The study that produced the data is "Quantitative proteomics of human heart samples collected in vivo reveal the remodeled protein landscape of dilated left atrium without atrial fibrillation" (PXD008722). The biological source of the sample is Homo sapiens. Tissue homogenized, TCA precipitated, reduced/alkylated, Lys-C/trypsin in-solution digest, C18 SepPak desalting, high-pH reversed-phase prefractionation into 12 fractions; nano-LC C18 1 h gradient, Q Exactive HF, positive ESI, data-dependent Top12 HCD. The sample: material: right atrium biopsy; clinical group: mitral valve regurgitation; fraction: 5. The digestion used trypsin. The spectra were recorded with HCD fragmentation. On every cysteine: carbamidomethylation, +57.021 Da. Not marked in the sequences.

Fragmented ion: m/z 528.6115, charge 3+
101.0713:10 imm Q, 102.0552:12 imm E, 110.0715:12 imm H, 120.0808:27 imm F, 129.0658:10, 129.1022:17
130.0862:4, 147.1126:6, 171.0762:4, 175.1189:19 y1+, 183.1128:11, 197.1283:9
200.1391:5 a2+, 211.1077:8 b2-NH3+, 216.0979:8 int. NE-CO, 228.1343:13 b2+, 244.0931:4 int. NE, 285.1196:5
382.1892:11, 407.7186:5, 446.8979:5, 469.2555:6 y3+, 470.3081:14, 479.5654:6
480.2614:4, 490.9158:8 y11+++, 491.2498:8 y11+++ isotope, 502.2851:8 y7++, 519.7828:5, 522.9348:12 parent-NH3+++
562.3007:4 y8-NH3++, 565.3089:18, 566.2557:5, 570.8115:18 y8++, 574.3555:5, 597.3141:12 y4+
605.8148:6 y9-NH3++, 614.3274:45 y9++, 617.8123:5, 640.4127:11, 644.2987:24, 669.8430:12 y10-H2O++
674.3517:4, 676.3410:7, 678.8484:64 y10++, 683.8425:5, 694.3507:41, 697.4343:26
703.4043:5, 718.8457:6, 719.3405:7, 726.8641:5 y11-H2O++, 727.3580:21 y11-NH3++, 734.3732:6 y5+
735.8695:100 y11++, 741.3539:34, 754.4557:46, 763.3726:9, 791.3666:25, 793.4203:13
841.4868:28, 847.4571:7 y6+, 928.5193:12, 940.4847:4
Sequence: LNESHRLHQFFR
Conf.: near certain, 99%
Modified residues: none | Formula: C71H106N24O18 | Theoretical neutral mass: 1582.8117 Da | Share of listed intensity explained: 50% | Bond coverage: 10 of 11 | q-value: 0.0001 | Source protein: Spectrin alpha chain, non-erythrocytic 1 (SPTAN1, Q13813) | Residues: 1760-1771 | Measured neutral mass: 1582.813 Da | Order taken from the database: none